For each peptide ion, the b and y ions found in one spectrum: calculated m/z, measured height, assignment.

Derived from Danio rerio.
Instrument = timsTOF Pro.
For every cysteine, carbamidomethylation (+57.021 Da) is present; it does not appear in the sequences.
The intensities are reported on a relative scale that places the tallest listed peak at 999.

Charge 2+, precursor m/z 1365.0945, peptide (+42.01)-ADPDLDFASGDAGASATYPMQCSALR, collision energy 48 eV
288.20	692	y2
326.13	154	b3
359.24	551	y3
441.16	756	b4
446.27	743	y4
554.25	653	b5
606.30	628	y5
669.27	743	b6
734.36	397	y6
816.34	999	b7
865.40	128	y7
887.38	512	b8
962.45	269	y8
974.41	320	b9
1125.52	230	y9
1146.46	128	b11
1217.50	320	b12
1226.57	115	y10
1274.52	128	b13
1297.60	192	y11
1345.55	346	b14
1384.63	525	y12
1432.59	448	b15

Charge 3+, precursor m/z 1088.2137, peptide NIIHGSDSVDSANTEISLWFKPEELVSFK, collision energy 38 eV
294.18	342	y2
297.19	592	y5++
381.21	894	y3
478.28	329	b4
612.34	697	y10++
705.38	460	y11++
737.36	158	b7
827.39	302	b16++
923.46	131	b9
927.45	999	b18++
948.50	289	y8
1020.49	473	b19++
1094.02	631	b20++
1223.67	237	y10
1393.18	250	y25++

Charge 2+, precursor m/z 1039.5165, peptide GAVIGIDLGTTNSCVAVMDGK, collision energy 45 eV
398.24	200	b5
450.20	999	y4
511.32	138	b6
549.27	538	y5
620.31	645	y6
626.35	154	b7
719.38	784	y7
739.43	599	b8
879.41	323	y8
897.50	230	b10
998.55	154	b11
1181.53	645	y11
1339.60	154	y13